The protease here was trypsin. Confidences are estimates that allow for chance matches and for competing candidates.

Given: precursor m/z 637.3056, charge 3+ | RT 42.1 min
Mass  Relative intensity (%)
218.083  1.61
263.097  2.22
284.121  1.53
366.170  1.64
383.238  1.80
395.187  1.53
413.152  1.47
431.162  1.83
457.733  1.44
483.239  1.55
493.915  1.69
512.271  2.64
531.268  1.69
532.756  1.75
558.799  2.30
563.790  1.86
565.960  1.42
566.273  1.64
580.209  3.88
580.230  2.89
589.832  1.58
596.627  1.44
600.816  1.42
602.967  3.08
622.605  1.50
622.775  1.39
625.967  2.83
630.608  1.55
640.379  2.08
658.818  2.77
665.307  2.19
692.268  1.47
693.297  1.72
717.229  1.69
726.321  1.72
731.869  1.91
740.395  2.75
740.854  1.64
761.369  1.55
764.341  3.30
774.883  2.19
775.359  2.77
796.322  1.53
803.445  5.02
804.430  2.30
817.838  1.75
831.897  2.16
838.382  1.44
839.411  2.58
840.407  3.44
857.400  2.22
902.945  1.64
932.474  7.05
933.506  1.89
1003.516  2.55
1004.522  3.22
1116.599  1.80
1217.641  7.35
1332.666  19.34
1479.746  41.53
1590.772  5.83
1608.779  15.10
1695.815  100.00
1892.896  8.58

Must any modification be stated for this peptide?
Nope.

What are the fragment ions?
284.12 (b3-H2O) | 383.24 (y3) | 457.73 (y7-H2O++) | 512.27 (y4) | 558.80 (y9++) | 600.82 (y10-NH3++) | 640.38 (y5) | 731.87 (y12-NH3++) | 764.34 (b13++) | 803.45 (y6) | 839.41 (y14-H2O++) | 932.47 (y7) | 1003.52 (y8) | 1004.52 (y8 isotope) | 1116.60 (y9) | 1217.64 (y10) | 1332.67 (y11) | 1479.75 (y12) | 1590.77 (y13-H2O) | 1608.78 (y13) | 1695.82 (y14)

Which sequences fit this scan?
DVSEFDTLAEYKEHVK
How sure: 99%
Alternatives: n/a

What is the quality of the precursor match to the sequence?
Referenced to the computed m/z of 637.3108, the error is -8.1 ppm.

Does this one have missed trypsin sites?
No cut occurred after K12, so the count is 1.

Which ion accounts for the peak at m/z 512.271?
m/z 512.271 is y4: the last 4 residues (EHVK), charge 1+.